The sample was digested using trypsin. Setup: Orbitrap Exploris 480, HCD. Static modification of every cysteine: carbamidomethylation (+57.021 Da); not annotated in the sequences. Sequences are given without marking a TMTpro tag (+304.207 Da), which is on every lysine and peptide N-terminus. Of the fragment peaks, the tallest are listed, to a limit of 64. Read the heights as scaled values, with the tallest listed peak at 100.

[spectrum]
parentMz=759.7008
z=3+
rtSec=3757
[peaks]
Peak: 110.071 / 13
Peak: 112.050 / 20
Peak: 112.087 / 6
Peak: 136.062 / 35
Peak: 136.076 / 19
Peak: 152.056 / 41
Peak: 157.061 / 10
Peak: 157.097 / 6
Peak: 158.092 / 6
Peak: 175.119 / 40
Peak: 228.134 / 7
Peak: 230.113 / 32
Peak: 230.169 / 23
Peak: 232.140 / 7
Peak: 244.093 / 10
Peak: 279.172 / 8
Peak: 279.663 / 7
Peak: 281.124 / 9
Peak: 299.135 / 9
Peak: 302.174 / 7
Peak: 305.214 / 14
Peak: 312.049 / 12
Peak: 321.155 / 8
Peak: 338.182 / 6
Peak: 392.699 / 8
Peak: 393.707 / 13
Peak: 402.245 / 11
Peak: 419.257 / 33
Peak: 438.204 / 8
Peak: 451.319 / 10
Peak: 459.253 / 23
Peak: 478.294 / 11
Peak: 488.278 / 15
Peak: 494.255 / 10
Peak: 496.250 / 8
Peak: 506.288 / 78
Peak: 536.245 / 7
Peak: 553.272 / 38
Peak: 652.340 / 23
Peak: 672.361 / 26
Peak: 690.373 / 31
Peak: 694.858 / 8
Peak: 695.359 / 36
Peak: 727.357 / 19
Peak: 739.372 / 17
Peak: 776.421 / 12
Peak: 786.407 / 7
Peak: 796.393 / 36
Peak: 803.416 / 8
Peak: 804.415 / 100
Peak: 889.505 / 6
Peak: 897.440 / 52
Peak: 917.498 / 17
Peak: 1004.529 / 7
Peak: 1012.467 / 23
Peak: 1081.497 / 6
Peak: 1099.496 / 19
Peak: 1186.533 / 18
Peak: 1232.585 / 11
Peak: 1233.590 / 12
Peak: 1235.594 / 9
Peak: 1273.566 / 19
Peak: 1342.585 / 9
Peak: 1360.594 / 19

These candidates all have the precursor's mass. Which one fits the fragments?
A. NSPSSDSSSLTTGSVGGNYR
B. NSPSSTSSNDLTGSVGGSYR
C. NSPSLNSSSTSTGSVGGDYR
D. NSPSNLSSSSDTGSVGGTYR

The answer is D. b and y ions that find a matching peak: 5 for A, 5 for B, 11 for C and 19 for D.

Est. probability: 0.99
Peaks accounted for: 804.415 [b5]; 506.288 [b2]; 897.440 [y9]; 175.119 [y1]; 553.272 [y5]; 796.393 [y8]; 419.257 [b1]; 690.373 [b4]; 672.361 [b4-H2O]; 1012.467 [y10]; 652.340 [y6]; 1099.496 [y11]; 136.076 [imm(Y)]; 1360.594 [y14]; 1273.566 [y13]; 1186.533 [y12]; 739.372 [y7]; 917.498 [b6]; 488.278 [b2-H2O]; 305.214 [whole tag]; 776.421 [a5]; 478.294 [a2]; 299.135 [internal PSN]; 281.124 [internal PSN-H2O]; 1342.585 [y14-H2O]; 321.155 [y2-NH3]; 496.250 [y4]; 786.407 [b5-H2O]; 536.245 [y5-NH3]; 1004.529 [b7]; 228.134 [internal NL]; 112.087 [imm(R-NH3)]; 158.092 [y1-NH3]; 1081.497 [y11-H2O]; 889.505 [a6]; 338.182 [y2]; 157.097 [internal VG]